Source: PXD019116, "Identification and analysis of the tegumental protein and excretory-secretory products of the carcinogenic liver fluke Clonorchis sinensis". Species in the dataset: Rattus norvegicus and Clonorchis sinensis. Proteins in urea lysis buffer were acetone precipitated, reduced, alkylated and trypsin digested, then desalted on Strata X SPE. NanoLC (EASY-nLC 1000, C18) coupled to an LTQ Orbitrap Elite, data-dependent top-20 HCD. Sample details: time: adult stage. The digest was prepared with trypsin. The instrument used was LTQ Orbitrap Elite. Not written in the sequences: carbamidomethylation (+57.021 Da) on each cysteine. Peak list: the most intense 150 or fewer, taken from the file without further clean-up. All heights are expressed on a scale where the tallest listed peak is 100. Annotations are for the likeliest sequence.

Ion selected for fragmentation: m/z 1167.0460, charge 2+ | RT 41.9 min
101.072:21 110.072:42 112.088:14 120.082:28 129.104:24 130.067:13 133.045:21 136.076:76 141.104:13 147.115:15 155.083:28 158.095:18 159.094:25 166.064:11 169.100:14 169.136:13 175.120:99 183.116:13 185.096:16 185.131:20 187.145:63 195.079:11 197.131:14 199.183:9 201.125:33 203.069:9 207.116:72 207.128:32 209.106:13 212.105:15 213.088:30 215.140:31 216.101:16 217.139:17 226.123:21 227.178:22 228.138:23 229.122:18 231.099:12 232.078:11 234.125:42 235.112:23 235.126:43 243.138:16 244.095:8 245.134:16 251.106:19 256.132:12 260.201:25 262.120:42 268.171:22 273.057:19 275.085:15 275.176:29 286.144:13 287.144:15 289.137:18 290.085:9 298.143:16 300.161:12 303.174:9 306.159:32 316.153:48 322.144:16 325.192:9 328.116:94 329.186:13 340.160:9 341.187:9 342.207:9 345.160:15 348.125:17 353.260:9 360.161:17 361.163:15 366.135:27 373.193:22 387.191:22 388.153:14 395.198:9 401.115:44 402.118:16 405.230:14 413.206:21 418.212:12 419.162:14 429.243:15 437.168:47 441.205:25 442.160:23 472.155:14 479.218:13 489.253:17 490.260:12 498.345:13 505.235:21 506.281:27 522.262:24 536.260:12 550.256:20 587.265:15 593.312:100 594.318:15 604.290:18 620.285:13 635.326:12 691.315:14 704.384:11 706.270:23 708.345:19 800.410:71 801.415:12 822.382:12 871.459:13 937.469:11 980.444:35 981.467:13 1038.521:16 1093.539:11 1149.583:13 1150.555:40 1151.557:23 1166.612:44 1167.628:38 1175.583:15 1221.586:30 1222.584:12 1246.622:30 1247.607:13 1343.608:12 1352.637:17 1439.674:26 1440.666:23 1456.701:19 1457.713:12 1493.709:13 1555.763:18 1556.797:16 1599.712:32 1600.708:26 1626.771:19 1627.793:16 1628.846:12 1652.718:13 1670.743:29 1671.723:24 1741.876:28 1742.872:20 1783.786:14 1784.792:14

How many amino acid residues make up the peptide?
Number of residues: 22.

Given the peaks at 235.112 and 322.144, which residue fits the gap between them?
Taking the difference yields 87.032, in agreement with serine (S), residue mass 87.032.

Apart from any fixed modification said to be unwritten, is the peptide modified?
No, there is none to report.

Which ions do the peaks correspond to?
y1: 175.12
y2: 306.16
y4: 506.28
y5: 593.31
y6: 708.35
y7: 822.38
y9: 980.44
y10: 1093.54
y11: 1150.56
y12: 1221.59
y13: 1352.64
y14: 1439.67
y15: 1599.71
y16: 1670.74
y17: 1783.79
b2: 235.11
b3: 322.14
b4: 437.17
b5: 550.26
y1-17: 158.10
y2-17: 289.14
y4-17: 489.25
y6-17: 691.32
y16-18: 1652.72
b4-18: 419.16
b15-18: 1493.71
a2: 207.12
a5: 522.26
GLG internal: 228.14
SDL-18 internal: 298.14
SDL internal: 316.15
GLGT internal: 329.19
DLL internal: 342.21
LAC internal: 345.16
YSD-18 internal: 348.13
YSD internal: 366.14
MAGL internal: 373.19
YSDL internal: 479.22
R-17 immonium: 112.09
C(cam) immonium: 133.05
Y immonium: 136.08
y5 iso1: 594.32
y11 iso1: 1151.56
y12 iso1: 1222.58
y14 iso1: 1440.67
y15 iso1: 1600.71
y17 iso1: 1784.79

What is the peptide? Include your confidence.
1. AYSDLLACSMAGLGTNDSSLMR, very high

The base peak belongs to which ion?
The ion y5 accounts for m/z 593.312: the last 5 residues (SSLMR), charge 1+.

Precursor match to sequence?
m/z (calc) = 1167.0322; error = +11.9 ppm.

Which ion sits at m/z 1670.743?
The peak at m/z 1670.743 is y16: the last 16 residues (ACSMAGLGTNDSSLMR), charge 1+.